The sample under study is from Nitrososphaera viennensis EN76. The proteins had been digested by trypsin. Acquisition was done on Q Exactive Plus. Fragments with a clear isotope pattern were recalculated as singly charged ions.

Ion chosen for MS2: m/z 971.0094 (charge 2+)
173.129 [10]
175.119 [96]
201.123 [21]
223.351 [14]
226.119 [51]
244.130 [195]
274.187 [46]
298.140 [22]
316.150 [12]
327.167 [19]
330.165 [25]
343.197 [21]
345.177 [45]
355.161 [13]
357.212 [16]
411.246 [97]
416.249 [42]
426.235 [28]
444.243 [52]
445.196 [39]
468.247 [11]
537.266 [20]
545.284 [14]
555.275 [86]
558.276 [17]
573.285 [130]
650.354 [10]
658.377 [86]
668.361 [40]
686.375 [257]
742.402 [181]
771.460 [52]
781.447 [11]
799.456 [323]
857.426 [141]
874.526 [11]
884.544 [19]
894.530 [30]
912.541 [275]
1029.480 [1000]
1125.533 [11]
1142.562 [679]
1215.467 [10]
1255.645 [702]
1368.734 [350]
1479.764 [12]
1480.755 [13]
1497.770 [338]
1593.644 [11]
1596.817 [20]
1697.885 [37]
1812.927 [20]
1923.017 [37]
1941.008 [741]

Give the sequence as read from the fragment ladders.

Neutral mass 1940.004 Da (precursor m/z 971.0094, 2+).

Reading the y ions from the C-terminus, with water plus a proton (19.018) as the start:
y1 175.119: +156.101 = R
y2 274.187: +99.068 = V
y3 411.246: +137.059 = H
y? 742.402: +331.156 = residues left unassigned
y? 857.426: +115.024 = D
y? 1029.480: +172.054 = perhaps D + G (order unknown)
y? 1142.562: +113.082 = L/I
y? 1255.645: +113.083 = L/I
y? 1368.734: +113.089 = L/I
y? 1497.770: +129.036 = E
y? 1697.885: +200.115 = perhaps L/I + S, or T + V (order unknown)
y? 1812.927: +115.042 = D
End of the y ladder to MH+: 128.08 = K

Series: b; read from: N-terminus; start: a proton (1.007):
b2 244.130: +243.123 = perhaps D + K, or R + S (order unknown)
b3 345.177: +101.047 = T
b4 444.243: +99.066 = V
b5 573.285: +129.042 = E
b6 686.375: +113.090 = L/I
b7 799.456: +113.081 = L/I
b8 912.541: +113.085 = L/I

Combined: KDTVELLL[172.054 Da]D[331.156 Da]HVR. These steps give only the mass of each gap. I and L are not distinguished.

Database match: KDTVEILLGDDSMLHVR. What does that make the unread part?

172.054 Da is GD, whose residues add up to 172.048.
331.156 Da is SML, whose residues add up to 331.157.
The peptide's calculated mass is 1940.004 Da.

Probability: 0.99
Fragment assignments: 173.129 = internal-TV-CO, 175.119 = y1, 201.123 = internal-TV, 226.119 = b2-H2O, 244.130 = b2, 274.187 = y2, 298.140 = internal-DTV-H2O, 316.150 = internal-DTV, 327.167 = b3-H2O, 330.165 = internal-TVE, 345.177 = b3, 411.246 = y3, 416.249 = a4, 426.235 = b4-H2O, 444.243 = b4, 445.196 = internal-DTVE, 555.275 = b5-H2O, 573.285 = b5, 658.377 = a6, 668.361 = b6-H2O, 686.375 = b6, 742.402 = y6, 771.460 = a7, 781.447 = b7-H2O, 799.456 = b7, 857.426 = y7, 884.544 = a8, 894.530 = b8-H2O, 912.541 = b8, 1029.480 = y9, 1125.533 = y10-NH3, 1142.562 = y10, 1255.645 = y11, 1368.734 = y12, 1479.764 = y13-H2O, 1480.755 = y13-NH3, 1497.770 = y13, 1697.885 = y15, 1812.927 = y16, 1941.008 = parent